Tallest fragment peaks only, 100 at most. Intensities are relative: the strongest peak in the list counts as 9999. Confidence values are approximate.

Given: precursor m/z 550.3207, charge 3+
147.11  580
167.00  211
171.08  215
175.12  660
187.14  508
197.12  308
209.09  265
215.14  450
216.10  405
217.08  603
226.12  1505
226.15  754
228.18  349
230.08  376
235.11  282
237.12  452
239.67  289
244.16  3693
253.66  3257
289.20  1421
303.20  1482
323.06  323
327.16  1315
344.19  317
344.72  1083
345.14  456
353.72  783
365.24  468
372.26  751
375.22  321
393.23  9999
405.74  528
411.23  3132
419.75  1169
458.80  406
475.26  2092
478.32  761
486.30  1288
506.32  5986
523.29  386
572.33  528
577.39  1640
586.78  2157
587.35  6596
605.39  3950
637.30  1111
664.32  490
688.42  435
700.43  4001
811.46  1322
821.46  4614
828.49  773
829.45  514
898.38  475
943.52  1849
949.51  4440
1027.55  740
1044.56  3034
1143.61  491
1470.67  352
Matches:
* RVHLVTDQLTNKPK (confident, 99%)
Chemical formula: C72H125N23O21
Monoisotopic mass: 1647.9420 Da
Error: -1.1 ppm
Explained intensity: 82%
Backbone bonds with an ion: 11 of 13
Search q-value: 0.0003
Residues whose order the peaks leave open: R1-H3
Annotation: {"147.11": "y1", "187.14": "int LT-28", "197.12": "b3^2", "215.14": "int LT", "216.10": "int TN", "217.08": "int TD", "226.15": "y2-18", "228.18": "a2", "244.16": "y2", "253.66": "b4^2", "303.20": "b5^2", "344.19": "int TNK", "344.72": "b6-18^2", "345.14": "int TDQ", "353.72": "b6^2", "365.24": "a3", "372.26": "y3", "375.22": "b3-18", "393.23": "b3", "405.74": "y7-18^2", "411.23": "b7^2", "475.26": "b8^2", "478.32": "a4", "486.30": "y4", "506.32": "b4", "523.29": "b9-17^2", "577.39": "a5", "587.35": "y5", "605.39": "b5", "688.42": "b6-18", "700.43": "y6", "811.46": "y7-17", "821.46": "b7", "828.49": "y7", "943.52": "y8", "949.51": "b8", "1044.56": "y9"}

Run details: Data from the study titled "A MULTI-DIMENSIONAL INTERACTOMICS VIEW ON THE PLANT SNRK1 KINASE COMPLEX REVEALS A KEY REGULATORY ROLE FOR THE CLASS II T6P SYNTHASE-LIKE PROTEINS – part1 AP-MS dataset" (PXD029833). Taxonomy: Arabidopsis thaliana. The digest was prepared with trypsin.